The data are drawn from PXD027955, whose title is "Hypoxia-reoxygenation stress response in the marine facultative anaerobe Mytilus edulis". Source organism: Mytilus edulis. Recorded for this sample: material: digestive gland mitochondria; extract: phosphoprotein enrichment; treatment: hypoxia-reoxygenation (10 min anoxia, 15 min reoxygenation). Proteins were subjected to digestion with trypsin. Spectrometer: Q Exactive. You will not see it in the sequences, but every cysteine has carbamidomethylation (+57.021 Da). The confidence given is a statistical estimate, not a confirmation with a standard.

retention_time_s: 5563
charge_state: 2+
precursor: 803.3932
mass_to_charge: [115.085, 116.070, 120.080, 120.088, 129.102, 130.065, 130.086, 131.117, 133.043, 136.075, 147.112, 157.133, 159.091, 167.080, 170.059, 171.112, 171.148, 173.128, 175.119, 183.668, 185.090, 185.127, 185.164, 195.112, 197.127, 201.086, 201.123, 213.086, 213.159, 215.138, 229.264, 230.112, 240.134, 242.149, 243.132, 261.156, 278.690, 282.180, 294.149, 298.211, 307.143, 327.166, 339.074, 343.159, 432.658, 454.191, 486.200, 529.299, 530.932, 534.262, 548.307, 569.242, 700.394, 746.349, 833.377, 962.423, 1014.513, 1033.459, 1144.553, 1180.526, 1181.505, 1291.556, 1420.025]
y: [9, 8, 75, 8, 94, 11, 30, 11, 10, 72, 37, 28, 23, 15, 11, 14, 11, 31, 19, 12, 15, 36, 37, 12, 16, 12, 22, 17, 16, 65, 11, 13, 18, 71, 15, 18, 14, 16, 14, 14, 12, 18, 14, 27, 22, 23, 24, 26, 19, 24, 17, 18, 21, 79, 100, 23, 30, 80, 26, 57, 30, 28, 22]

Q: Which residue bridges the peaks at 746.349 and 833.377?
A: The distance between the peaks is 87.028, which fits the residue mass of serine (S), 87.032.

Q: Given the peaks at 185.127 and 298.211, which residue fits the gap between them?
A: Delta = 113.084; match: leucine or isoleucine (L/I) (residue mass 113.084).

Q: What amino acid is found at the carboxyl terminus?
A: K, lysine.

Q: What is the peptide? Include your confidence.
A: ALIQFAESPDCLNK
Estimated confidence: 0.90

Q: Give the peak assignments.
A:
| m/z | ion |
|---|---|
| 120.080 | immonium F |
| 129.102 | y1-H2O |
| 130.086 | y1-NH3 |
| 133.043 | immonium C(cam) |
| 147.112 | y1 |
| 157.133 | a2 |
| 185.127 | b2 |
| 261.156 | y2 |
| 298.211 | b3 |
| 486.200 | internal-PDCL |
| 534.262 | y4 |
| 746.349 | y6 |
| 833.377 | y7 |
| 962.423 | y8 |
| 1033.459 | y9 |
| 1180.526 | y10 |
| 1291.556 | y11-NH3 |

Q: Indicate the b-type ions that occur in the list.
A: b2 and b3.

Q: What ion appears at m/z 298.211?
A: The ion observed at m/z 298.211 is b3. It represents the first 3 residues (ALI), charge 1+.

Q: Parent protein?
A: XPO7 (MEDL_31844, A0A8S3SAZ5), residues 32 to 45.